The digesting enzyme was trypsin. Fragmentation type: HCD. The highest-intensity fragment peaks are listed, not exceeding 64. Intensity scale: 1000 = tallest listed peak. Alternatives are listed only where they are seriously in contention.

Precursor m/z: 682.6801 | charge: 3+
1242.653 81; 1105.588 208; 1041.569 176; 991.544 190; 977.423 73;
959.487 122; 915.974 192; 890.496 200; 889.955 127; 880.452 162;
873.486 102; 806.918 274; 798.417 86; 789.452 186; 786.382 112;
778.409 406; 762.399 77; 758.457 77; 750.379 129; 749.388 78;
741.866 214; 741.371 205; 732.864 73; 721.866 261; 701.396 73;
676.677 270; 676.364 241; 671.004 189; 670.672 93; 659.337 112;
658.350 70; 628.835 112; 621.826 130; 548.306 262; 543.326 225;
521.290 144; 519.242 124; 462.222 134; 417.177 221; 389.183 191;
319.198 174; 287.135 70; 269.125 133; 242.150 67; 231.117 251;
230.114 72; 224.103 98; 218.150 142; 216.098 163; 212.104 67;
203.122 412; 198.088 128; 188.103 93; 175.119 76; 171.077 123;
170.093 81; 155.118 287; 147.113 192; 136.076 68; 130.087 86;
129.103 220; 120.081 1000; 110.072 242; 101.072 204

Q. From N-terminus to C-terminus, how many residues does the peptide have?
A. Its length is 18 residues.

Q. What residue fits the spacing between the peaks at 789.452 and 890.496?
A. The difference is 101.044, which corresponds to threonine (T), residue mass 101.048.

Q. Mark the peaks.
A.
101.072,a_1
110.072,immonium H
120.081,immonium F
129.103,y_1-H2O
130.087,y_1-NH3
147.113,y_1
188.103,a_2
198.088,b_2-H2O
212.104,int(QT-H2O)
216.098,b_2
218.150,y_2
230.114,int(QT)
242.150,int(LQ)
269.125,b_3-H2O
287.135,b_3
319.198,y_3
417.177,b_4-NH3
462.222,b_8-H2O^2
519.242,b_9-H2O^2
548.306,y_5
621.826,y_11^2
658.350,y_6-H2O
659.337,y_6-NH3
676.364,y_6
676.677,prec-H2O^3
741.371,y_13-H2O^2
741.866,y_13-NH3^2
750.379,y_13^2
786.382,b_7-H2O
789.452,y_7
806.918,y_14^2
880.452,y_15^2
890.496,y_8
915.974,y_16^2
959.487,y_17^2
991.544,y_9
1105.588,y_10
1242.653,y_11

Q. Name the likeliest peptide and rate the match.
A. QSAFLQEHNTTLQTQTAK (prob. 99%)

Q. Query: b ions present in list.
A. b2 and b3.

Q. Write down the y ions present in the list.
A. y1, y2, y3, y5, y6, y7, y8, y9, y10, y11, y13, y14, y15, y16 and y17.

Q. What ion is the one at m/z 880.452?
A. m/z 880.452, ion y_15^2, the last 15 residues (FLQEHNTTLQTQTAK), charge 2+.